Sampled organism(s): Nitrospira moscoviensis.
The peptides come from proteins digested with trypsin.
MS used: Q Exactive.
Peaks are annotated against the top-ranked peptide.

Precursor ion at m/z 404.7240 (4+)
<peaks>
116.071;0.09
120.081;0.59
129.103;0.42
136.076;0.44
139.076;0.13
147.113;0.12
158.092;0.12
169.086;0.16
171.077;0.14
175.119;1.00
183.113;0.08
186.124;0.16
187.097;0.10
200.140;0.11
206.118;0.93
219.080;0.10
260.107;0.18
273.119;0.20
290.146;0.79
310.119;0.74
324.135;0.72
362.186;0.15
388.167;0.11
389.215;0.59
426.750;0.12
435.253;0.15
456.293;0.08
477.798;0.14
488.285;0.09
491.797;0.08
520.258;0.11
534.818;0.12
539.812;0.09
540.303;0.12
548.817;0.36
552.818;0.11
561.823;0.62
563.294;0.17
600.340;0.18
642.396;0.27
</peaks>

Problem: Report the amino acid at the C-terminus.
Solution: R, arginine.

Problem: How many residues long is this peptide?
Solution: Peptide length = 13 residues.

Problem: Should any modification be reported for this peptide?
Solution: The answer is no.

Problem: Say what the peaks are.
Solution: y1 +R = 175.12 | y2 +D = 290.15 | y3 +V = 389.22 | y4 +M = 520.26 | b7++ = 435.25 | b8++ +I = 491.80 | b9++ +N = 548.82 | y1-NH3 = 158.09 | y2-NH3 = 273.12 | b9-H2O++ = 539.81 | b9-NH3++ = 540.30 | a2 = 200.14

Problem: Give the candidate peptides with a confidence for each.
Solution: QVRDRLTINMVDR (prob. 99%)

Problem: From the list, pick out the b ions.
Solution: b7, b8 and b9.

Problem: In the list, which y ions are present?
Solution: y1, y2, y3 and y4.

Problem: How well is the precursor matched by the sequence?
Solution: The error is +2.8 ppm relative to the theoretical m/z of 404.7229.